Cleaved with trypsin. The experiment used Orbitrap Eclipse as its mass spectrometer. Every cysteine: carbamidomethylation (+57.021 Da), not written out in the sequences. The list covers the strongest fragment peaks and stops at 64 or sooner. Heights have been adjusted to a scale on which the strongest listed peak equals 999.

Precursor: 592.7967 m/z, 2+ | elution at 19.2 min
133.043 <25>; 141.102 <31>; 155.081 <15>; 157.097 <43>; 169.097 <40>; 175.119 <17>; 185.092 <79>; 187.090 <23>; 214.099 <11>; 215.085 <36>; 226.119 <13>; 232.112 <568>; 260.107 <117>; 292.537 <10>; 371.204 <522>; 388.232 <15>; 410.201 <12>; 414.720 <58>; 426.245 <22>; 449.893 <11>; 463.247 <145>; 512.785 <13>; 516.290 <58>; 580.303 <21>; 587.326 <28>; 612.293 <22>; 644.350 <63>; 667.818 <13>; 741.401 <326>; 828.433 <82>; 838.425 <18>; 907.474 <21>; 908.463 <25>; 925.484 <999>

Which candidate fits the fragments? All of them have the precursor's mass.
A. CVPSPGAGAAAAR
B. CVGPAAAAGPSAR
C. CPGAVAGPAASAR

Answer: A
The number of matched b and y ions is 13 for A, 5 for B and 2 for C.

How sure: 99%
Labelled peaks: 925.48 = y11, 232.11 = a2, 371.20 = y9^2, 741.40 = y9, 463.25 = y11^2, 260.11 = b2, 828.43 = y10, 185.09 = internal-PS, 644.35 = y8, 414.72 = y10^2, 516.29 = y6, 157.10 = internal-PS-28, 587.33 = y7, 908.46 = y11-17, 133.04 = a1, 907.47 = y11-18, 175.12 = y1, 388.23 = y4, 155.08 = internal-PG, 226.12 = internal-PGA, 512.79 = y12^2, 410.20 = internal-PSPGA